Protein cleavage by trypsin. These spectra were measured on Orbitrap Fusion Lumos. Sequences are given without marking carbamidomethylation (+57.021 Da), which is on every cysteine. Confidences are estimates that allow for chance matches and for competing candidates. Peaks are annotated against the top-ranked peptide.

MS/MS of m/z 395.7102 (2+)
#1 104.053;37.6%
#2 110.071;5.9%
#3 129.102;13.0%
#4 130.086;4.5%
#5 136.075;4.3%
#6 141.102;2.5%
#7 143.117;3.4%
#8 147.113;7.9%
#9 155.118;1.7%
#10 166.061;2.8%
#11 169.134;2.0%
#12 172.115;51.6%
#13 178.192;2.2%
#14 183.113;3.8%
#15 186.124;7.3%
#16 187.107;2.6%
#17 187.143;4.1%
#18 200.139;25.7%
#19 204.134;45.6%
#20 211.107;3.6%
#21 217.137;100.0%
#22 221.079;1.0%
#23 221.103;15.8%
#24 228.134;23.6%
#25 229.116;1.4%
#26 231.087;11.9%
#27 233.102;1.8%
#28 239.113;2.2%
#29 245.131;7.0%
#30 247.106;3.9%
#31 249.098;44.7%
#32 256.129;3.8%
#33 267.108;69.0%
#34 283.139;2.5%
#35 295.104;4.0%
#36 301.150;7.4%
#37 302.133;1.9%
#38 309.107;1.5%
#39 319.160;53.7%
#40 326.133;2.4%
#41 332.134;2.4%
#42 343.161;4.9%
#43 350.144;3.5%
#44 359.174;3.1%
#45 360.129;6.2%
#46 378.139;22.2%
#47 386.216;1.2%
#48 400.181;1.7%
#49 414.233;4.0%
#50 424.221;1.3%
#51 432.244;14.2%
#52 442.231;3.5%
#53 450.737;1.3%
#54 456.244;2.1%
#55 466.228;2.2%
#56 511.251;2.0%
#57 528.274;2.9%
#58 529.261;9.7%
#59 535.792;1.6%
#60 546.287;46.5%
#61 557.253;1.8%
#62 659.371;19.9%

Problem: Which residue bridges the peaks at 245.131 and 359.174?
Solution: Between the peaks lies a gap of 114.043, matching asparagine (N), for which the residue mass is 114.043.

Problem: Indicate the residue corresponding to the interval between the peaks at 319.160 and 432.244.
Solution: For a gap of 113.084, the match is leucine or isoleucine (L/I), with residue mass 113.084.

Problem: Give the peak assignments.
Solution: 104.053 imm. M; 129.102 y_1-H2O; 130.086 y_1-NH3; 147.113 y_1; 186.124 y_2-H2O; 187.107 y_2-NH3; 200.139 internal IN-CO; 204.134 y_2; 217.137 a_2; 228.134 internal IN; 229.116 internal ID; 245.131 b_2; 301.150 y_3-H2O; 302.133 y_3-NH3; 319.160 y_3; 343.161 internal NID; 359.174 b_3; 400.181 internal NIDG; 414.233 y_4-H2O; 432.244 y_4; 456.244 internal INID; 528.274 y_5-H2O; 529.261 y_5-NH3; 546.287 y_5; 659.371 y_6

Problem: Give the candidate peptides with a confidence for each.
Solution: MINIDGK
Confidence in the match: high
Other contenders: none close

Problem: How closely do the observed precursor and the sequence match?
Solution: Error in ppm: +0.5 (calculated m/z 395.7100).

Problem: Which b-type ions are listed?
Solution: b2 and b3.

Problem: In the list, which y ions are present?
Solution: y1, y2, y3, y4, y5 and y6.